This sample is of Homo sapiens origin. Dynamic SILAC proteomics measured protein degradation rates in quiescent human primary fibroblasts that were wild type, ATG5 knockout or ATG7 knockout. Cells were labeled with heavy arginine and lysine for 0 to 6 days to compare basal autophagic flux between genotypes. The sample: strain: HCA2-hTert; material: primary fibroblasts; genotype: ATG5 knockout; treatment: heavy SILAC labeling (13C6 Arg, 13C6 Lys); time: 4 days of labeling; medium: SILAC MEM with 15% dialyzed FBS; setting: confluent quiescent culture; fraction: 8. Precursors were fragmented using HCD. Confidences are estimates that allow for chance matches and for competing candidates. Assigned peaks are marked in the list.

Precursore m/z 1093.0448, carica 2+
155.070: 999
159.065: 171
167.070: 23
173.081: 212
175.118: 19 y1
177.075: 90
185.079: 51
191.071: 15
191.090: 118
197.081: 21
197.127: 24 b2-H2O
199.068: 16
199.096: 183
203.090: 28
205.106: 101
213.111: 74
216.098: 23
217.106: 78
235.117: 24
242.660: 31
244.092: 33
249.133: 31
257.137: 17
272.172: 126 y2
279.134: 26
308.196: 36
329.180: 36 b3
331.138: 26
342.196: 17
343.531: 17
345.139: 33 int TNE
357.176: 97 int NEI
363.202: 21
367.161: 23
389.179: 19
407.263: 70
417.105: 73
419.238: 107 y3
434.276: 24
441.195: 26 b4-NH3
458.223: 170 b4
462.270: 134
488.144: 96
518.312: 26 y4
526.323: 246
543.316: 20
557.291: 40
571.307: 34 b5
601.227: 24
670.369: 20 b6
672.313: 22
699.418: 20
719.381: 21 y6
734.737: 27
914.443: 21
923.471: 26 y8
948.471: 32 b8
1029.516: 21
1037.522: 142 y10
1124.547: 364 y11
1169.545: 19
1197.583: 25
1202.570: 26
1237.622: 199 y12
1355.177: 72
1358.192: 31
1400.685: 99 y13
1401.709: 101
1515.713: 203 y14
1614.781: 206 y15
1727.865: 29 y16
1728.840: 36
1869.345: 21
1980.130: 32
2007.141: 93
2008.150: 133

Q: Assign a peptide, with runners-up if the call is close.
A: ITNEIVDYISGGGFSNVFPR
Probability: 0.99